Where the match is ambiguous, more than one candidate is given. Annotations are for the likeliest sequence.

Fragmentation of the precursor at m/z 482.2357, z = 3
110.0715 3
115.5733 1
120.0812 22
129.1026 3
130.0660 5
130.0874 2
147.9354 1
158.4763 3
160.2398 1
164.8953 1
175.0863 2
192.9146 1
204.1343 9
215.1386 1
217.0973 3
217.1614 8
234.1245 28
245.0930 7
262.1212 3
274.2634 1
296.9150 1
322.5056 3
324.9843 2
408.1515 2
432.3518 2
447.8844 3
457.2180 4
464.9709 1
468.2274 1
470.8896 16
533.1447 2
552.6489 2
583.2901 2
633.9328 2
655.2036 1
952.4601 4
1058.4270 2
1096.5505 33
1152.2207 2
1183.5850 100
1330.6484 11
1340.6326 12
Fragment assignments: 204.1343 -> y2, 1096.5505 -> y10, 1183.5850 -> y11, 1330.6484 -> y12, 262.1212 -> b2, 129.1026 -> y1-H2O, 130.0874 -> y1-NH3, 583.2901 -> y11-H2O²⁺, 245.0930 -> b2-NH3, 234.1245 -> a2, 110.0715 -> imm H, 120.0812 -> imm F
Suggested sequence: NFSGETTRNPHGK
Certainty: good, 90%
Modified residues: none | Chemical formula: C60H93N21O21 | Calculated monoisotopic mass: 1443.6855 Da | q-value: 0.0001 | Observed mass: 1443.685 Da

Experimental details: The sample is from Escherichia coli. Sample conditions: strain: chi1488 (minicell-producing); material: minicells (cell poles); extract: anti-GFP pull-down of MS2-GFP-bound RNA, on-bead tryptic digest. The digesting enzyme was trypsin. Instrument: Q Exactive Plus. Fragment peaks have been charge-reduced to 1+ wherever their charge could be determined.